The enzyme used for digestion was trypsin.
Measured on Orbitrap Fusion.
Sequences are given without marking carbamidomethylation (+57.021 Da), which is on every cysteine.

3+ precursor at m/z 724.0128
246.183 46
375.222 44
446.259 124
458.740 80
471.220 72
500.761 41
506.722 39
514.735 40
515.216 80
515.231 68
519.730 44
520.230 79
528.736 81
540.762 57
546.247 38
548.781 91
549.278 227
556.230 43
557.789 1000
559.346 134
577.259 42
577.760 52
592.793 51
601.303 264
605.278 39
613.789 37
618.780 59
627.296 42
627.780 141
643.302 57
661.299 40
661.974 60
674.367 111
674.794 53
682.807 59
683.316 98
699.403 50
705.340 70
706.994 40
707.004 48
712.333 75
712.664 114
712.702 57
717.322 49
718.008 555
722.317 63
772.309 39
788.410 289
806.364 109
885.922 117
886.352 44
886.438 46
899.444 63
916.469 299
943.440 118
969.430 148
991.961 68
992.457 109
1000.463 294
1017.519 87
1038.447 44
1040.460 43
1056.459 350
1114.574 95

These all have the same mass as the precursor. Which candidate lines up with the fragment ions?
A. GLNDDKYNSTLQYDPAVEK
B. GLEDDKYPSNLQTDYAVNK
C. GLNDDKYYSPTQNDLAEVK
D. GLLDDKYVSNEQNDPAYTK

Answer: C
A count of matched b and y ions gives 8 for A, 1 for B, 23 for C and 2 for D.

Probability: 99%
Peak labels: 246.183 = y2 +VK, 375.222 = y3 +E, 446.259 = y4 +A, 559.346 = y5 +L, 674.367 = y6 +D, 788.410 = y7 +N, 916.469 = y8 +Q, 458.740 = y8++, 1017.519 = y9 +T, 1114.574 = y10 +P, 557.789 = y10++, 601.303 = y11++ +S, 885.922 = y15++, 943.440 = y16++ +D, 1000.463 = y17++ +N, 515.216 = b5, 643.302 = b6 +K, 806.364 = b7 +Y, 969.430 = b8 +Y, 1056.459 = b9 +S, 528.736 = b9++, 577.259 = b10++ +P, 627.780 = b11++ +T, 899.444 = y8-NH3, 548.781 = y10-H2O++, 549.278 = y10-NH3++, 592.793 = y11-NH3++, 991.961 = y17-NH3++, 1038.447 = b9-H2O, 519.730 = b9-H2O++, 618.780 = b11-H2O++, 682.807 = b12-H2O++, 718.008 = precursor-H2O+++, 471.220 = internal QNDL, 556.230 = internal PTQND, 577.760 = b10++ isotope, 992.457 = y17-NH3++ isotope